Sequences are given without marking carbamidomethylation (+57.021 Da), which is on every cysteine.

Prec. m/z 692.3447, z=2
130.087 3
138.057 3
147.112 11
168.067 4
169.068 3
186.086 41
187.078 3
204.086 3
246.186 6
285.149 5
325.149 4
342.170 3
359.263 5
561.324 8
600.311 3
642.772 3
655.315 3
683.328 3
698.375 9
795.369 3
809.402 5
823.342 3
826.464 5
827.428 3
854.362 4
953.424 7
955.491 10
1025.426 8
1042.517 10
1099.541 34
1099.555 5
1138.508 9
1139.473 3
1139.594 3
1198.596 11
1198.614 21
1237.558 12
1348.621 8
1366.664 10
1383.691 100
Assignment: GQVGSEQHSDIVK (almost certain, 99%)
Elemental formula: C57H94N18O22 | Precursor error: -3.0 ppm | Bonds covered: 9 of 12 | Source protein: V-set and immunoglobulin domain-containing protein 4 (VSIG4, Q9Y279) | Position in protein: 215-227 | Precursor neutral mass: 1382.675 Da
Identified fragments: 1383.691 (precursor); 186.086 (b2); 1099.541 (y10); 1198.614 (y11); 1237.558 (b12); 147.112 (y1); 955.491 (y8); 1042.517 (y9); 698.375 (y6); 1138.508 (b11); 561.324 (y5); 1025.426 (b10); 246.186 (y2); 809.402 (y7-NH3); 359.263 (y3); 325.149 (b4-NH3); 683.328 (precursor-H2O(2+)); 655.315 (y12-NH3(2+)); 130.087 (y1-NH3)

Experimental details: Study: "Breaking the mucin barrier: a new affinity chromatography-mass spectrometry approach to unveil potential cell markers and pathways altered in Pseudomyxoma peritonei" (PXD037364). The study's record names Homo sapiens and Trypanosoma cruzi cruzi. Digestion was done with trypsin. Recorded on TripleTOF 6600.